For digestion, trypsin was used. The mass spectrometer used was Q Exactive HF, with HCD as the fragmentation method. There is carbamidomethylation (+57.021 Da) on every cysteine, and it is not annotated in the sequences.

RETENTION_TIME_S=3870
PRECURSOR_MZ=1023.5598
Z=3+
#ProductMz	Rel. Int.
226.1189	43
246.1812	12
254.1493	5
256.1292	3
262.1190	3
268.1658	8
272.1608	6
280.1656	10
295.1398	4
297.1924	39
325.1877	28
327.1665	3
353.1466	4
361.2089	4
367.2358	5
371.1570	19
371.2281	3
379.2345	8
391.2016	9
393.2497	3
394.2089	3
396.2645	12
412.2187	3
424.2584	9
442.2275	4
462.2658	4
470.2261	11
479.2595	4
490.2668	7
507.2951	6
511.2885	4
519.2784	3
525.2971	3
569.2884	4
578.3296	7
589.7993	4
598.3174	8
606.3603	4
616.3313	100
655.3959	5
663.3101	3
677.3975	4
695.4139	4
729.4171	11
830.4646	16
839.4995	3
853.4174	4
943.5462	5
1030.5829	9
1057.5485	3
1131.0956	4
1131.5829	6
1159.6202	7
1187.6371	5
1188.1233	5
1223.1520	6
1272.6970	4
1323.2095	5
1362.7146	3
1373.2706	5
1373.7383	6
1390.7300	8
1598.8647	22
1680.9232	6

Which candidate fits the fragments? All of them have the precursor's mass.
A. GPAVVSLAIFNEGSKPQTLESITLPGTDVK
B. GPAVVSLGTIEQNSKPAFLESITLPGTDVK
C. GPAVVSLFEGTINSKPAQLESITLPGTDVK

It's A: GPAVVSLAIFNEGSKPQTLESITLPGTDVK. Count the b and y ions that match: 22 for A, 16 for B and 16 for C.

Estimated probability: 0.99
Peak identities: {"y2 +VK": 246.18, "y3 +D": 361.21, "y5 +GT": 519.28, "y6 +P": 616.33, "y7 +L": 729.42, "y8 +T": 830.46, "y9 +I": 943.55, "y10 +S": 1030.58, "y11 +E": 1159.62, "y12 +L": 1272.70, "y13 +T": 1373.74, "y15 +PQ": 1598.86, "y20 2+": 1057.55, "y21 2+ +F": 1131.10, "y22 2+ +I": 1187.64, "y23 2+ +A": 1223.15, "y25 2+ +SL": 1323.21, "b3 +GPA": 226.12, "b4 +V": 325.19, "b5 +V": 424.26, "b6 +S": 511.29, "b8 +LA": 695.41, "y6-H2O": 598.32, "b7-H2O": 606.36, "b8-H2O": 677.40, "a4": 297.19, "a5": 396.26, "internal SLA-H2O": 254.15, "internal PGT": 256.13, "internal FN": 262.12, "internal PAV": 268.17, "internal SLA": 272.16, "internal PQT": 327.17, "internal PAVV": 367.24, "internal PGTD": 371.16, "internal VSLA": 371.23, "internal PGTDV": 470.23}